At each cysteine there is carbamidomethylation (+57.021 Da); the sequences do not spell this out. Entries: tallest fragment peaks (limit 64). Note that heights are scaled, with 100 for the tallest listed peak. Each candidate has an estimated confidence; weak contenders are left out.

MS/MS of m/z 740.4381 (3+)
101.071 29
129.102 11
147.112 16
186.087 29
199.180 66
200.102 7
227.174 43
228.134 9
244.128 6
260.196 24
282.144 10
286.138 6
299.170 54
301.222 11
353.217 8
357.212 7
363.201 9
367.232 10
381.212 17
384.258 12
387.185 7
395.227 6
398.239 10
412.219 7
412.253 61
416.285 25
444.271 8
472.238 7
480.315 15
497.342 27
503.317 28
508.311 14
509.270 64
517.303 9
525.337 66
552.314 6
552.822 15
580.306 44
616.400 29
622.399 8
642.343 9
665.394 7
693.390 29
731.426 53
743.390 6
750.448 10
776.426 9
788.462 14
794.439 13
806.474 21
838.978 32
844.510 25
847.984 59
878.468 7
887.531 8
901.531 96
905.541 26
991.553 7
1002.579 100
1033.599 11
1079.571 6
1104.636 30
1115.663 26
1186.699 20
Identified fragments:
* 147.11 = y1 +K
* 260.20 = y2 +L
* 416.29 = y4 +GV
* 503.32 = y5 +S
* 616.40 = y6 +L
* 731.43 = y7 +D
* 844.51 = y8 +I
* 901.53 = y9 +G
* 1002.58 = y10 +T
* 1115.66 = y11 +L
* 1186.70 = y12 +A
* 847.98 = y17^2+
* 227.17 = b2 +LI
* 412.25 = b4 +GQ
* 525.34 = b5 +L
* 806.47 = b8 +PPS
* 905.54 = b9 +V
* 1033.60 = b10 +Q
* 1104.64 = b11 +A
* 129.10 = y1-H2O
* 357.21 = y7-H2O^2+
* 838.98 = y17-H2O^2+
* 395.23 = b4-NH3
* 508.31 = b5-NH3
* 788.46 = b8-H2O
* 887.53 = b9-H2O
* 199.18 = a2
* 384.26 = a4
* 497.34 = a5
* 186.09 = int GQ
* 200.10 = int QA
* 228.13 = int VQ
* 244.13 = int SGV
* 282.14 = int PPS
* 286.14 = int GID
* 299.17 = int IGQ
* 381.21 = int PPSV
* 387.19 = int TGID
* 412.22 = int PSVQ
* 509.27 = int PPSVQ
* 580.31 = int PPSVQA
* 101.07 = Q immonium
Candidates, best first:
1. LIGQLPPSVQALTGIDLSGVLK | 99%
Elemental formula: C101H175N25O30; Mass error: -0.5 ppm; Intensity explained: 85%; Backbone bonds with an ion: 16 of 21; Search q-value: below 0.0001; Protein match: Flotillin-2a-like (LOC116288931, A0A6P8H8U5); Residues: 398-419

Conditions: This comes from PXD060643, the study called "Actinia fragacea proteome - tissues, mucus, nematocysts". Sample species: Actinia fragacea. Conditions of this sample: material: nematocysts; extract: SDT buffer protein extract, trypsin digest. The digestion used trypsin. Acquired on Q Exactive HF.